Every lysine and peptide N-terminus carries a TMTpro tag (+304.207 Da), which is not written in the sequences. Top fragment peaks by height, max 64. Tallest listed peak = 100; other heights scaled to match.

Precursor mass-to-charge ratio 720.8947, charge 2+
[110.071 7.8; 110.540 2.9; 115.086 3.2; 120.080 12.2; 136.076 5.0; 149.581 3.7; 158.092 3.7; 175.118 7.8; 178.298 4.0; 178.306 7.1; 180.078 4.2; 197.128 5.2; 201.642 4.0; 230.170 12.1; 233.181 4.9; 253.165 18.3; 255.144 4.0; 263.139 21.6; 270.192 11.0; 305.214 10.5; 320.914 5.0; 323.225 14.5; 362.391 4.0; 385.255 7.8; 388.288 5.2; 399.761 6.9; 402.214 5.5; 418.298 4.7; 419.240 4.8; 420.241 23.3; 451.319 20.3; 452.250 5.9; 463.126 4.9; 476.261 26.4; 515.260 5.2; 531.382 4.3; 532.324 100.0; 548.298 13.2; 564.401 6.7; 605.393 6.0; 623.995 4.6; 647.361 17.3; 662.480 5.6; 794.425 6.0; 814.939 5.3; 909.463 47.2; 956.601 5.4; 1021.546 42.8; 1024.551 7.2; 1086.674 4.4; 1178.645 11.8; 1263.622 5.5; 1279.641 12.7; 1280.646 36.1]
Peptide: DGAVFDLRPF
Confidence in the match: 0.99
Alternatives: nothing close
Precursor mass error: +1.0 ppm
Bonds covered: 6 of 9
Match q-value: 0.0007
From protein: Interferon regulatory factor 3 (Irf3, P70671)
Position in protein: 309-318
Taxon: Mus musculus
Measured neutral mass: 1439.775 Da
Cleavage: one end was not made by the enzyme
Ion assignments: 120.080: imm(F) | 263.139: y2 | 270.192: internal LR | 305.214: cleaved tag | 402.214: y3-NH3 | 419.240: y3 | 420.241: b1 | 532.324: y4 | 548.298: b3 | 647.361: b4 | 909.463: b6 | 1021.546: y9 | 1178.645: b8

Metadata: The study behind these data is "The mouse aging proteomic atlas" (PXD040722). Species sampled: Mus musculus. Sample conditions: strain: C57BL/6J; genotype: wild type; mixed in run: ages 6, 15, 24 and 30 months. Proteolysis was carried out with trypsin. The instrument in this experiment was Orbitrap Fusion Lumos.